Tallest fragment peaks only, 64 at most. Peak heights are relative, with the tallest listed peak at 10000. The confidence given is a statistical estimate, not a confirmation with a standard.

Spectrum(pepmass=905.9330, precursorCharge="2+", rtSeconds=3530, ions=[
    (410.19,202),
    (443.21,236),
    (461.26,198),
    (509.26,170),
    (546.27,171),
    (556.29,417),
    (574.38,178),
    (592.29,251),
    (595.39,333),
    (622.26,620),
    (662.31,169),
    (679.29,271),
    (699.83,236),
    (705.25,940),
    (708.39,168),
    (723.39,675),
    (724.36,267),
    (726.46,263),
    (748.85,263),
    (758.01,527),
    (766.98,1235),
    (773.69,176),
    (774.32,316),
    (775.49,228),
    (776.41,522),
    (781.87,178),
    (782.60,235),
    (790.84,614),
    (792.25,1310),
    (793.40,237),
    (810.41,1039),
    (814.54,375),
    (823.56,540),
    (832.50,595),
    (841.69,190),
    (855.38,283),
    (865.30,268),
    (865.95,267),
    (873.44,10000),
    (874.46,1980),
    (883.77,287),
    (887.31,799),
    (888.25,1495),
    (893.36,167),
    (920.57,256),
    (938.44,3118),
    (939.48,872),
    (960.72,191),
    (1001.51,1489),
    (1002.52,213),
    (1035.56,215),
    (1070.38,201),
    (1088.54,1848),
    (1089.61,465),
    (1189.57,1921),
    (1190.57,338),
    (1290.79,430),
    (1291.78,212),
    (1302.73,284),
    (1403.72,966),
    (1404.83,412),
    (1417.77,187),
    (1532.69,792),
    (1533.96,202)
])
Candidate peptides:
#1 VMYDLTSKPPGTIEME - near certain
PTMs: none | Calculated mass: 1809.8529 Da | Mass error: -0.8 ppm | Share of listed intensity explained: 74% | Cleavages seen: 10 of 15 | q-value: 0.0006 | Protein match: GMP synthase [glutamine-hydrolyzing] (guaA, A0A1M6A0E2) | Position in protein: 503-518 | Residues the ladder does not order: V1-M2, Y3-D4, L5-T6, G11-T12, M15-E16
Marked peaks:
509.26 → b4
679.29 → y6
705.25 → b6-H2O
723.39 → b6
724.36 → b6 13C
766.98 → b14²⁺
776.41 → y7
790.84 → y14²⁺
792.25 → b7-H2O
793.40 → b7-H2O 13C
810.41 → b7
855.38 → y8-H2O
873.44 → y8
874.46 → y8 13C
920.57 → b8-H2O
938.44 → b8
939.48 → b8 13C
1001.51 → y9
1002.52 → y9 13C
1035.56 → b9
1088.54 → y10
1089.61 → y10 13C
1189.57 → y11 or b11
1290.79 → b12
1291.78 → b12 13C
1302.73 → y12
1403.72 → b13
1404.83 → b13 13C
1532.69 → b14

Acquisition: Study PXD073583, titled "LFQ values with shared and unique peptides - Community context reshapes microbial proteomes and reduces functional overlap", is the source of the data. The sample: medium: YCFA medium. The protease here was trypsin. Fragmentation by CID. Fragment m/z values are accurate only to about 0.5.